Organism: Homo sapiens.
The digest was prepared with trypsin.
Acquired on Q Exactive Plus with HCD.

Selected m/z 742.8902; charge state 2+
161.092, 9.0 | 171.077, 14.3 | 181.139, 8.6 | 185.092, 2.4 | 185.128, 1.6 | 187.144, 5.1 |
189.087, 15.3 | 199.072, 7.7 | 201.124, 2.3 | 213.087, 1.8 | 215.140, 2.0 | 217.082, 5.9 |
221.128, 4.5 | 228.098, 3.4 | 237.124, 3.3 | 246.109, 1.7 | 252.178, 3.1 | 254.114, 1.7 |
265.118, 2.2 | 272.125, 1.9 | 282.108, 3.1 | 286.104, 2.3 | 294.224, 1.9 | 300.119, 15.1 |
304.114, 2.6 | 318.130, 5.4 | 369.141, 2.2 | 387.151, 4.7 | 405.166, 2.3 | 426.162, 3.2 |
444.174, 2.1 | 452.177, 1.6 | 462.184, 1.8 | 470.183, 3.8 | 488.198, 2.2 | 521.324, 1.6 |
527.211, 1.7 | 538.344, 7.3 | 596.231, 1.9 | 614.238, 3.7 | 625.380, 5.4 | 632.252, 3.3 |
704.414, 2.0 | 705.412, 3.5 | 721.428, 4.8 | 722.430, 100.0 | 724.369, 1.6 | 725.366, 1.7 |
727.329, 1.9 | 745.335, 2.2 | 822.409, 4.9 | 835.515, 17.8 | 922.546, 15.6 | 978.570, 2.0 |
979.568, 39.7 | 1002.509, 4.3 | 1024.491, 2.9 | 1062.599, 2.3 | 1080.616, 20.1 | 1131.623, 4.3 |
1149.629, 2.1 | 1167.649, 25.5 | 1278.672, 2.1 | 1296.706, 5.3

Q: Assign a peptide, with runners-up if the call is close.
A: TSESTGSLPSPFLR[+6.0201] [0.99]

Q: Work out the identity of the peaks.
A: 722.430 (y6), 979.568 (y9), 1167.649 (y11), 1080.616 (y10), 835.515 (y7), 922.546 (y8), 189.087 (b2), 300.119 (b3-H2O), 171.077 (b2-H2O), 161.092 (a2), 181.139 (y1), 199.072 (internal SE-H2O), 538.344 (y4), 217.082 (internal SE), 318.130 (b3), 625.380 (y5), 387.151 (b4-H2O), 228.098 (internal STG-H2O), 632.252 (b7-H2O), 304.114 (internal SES), 185.092 (internal PS), 286.104 (internal SES-H2O), 1062.599 (y10-H2O), 201.124 (internal SL), 405.166 (b4), 745.335 (b8-H2O), 488.198 (b5-H2O), 1149.629 (y11-H2O), 1278.672 (y12-H2O), 704.414 (y6-H2O), 294.224 (y2), 246.109 (internal STG), 521.324 (y4-NH3)

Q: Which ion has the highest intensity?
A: Assignment for m/z 722.430: y6, i.e. the last 6 residues (PSPFLR), charge 1+.